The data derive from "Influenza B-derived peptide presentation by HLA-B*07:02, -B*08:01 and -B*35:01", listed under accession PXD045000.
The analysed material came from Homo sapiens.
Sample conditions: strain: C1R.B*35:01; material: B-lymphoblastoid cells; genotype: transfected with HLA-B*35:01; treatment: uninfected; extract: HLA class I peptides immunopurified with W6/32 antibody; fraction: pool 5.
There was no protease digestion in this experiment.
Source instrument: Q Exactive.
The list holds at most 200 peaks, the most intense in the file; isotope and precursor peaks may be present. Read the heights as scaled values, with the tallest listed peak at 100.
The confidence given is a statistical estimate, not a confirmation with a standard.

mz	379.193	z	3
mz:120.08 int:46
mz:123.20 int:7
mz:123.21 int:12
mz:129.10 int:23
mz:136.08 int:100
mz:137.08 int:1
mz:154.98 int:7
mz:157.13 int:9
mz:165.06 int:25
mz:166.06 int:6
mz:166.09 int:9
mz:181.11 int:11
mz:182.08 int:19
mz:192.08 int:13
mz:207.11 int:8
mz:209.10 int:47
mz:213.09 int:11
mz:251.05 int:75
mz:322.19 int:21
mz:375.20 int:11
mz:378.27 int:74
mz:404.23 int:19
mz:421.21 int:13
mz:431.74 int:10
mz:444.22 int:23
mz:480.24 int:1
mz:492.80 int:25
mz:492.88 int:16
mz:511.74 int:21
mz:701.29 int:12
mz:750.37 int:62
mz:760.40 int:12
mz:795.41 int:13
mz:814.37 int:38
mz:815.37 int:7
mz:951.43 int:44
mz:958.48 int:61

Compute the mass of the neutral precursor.
1134.557 Da; that is (m/z − 1.00728) times 3.

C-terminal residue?
Tyrosine (Y).

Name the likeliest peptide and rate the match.
IAHLDRTM[Oxidation]Y [0.99]

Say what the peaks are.
136.08 Imm-Y, 137.08 Imm-Y+i, 157.13 a2, 182.08 y1, 322.19 b3, 404.23 b7^2, 511.74 y8^2, 701.29 y5, 750.37 y6-CH4SO, 814.37 y6, 815.37 y6+i, 951.43 y7, 958.48 y8-CH4SO

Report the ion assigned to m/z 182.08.
The signal at m/z 182.08 corresponds to y1, namely the last residue (Y), charge 1+.